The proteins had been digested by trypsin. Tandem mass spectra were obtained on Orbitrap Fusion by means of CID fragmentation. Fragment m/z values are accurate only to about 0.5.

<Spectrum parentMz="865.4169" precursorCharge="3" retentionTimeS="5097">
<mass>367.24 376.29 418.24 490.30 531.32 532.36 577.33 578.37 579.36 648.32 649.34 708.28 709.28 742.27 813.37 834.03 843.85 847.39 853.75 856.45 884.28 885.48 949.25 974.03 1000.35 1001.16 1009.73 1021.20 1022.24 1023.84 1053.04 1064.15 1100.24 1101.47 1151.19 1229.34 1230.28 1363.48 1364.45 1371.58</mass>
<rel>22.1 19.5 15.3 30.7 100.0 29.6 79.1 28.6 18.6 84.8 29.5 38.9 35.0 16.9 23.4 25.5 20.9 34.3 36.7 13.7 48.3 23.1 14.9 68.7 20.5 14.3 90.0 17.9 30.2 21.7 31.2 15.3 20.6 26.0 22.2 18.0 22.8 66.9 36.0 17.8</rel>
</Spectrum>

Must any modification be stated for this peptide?
Yes - a TMT 6/10/11-plex tag on the N-terminus and a TMT 6/10/11-plex tag on K20.

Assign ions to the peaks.
376.29: y1, 418.24: b2, 490.30: y2, 531.32: b3, 532.36: b3 M+1, 577.33: y3, 578.37: y3 M+1, 648.32: y4, 649.34: y4 M+1, 742.27: b5, 813.37: b6, 974.03: b16^2, 1000.35: b17-18^2, 1009.73: b17^2, 1023.84: y17-17^2 or y17-18^2, 1053.04: b18^2, 1101.47: b19-18^2 or b19-17^2

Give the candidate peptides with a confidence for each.
[+229.1629]-TSIPNAASEEGDEDDWASNK[+229.1629] 0.99

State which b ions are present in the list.
b2, b3, b5, b6, b16, b17 and b18.

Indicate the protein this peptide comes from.
Wee1-like protein kinase (WEE1, P30291), residues 437 to 456.

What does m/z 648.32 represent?
The ion y4 accounts for m/z 648.32: the last 4 residues (ASNK), charge 1+.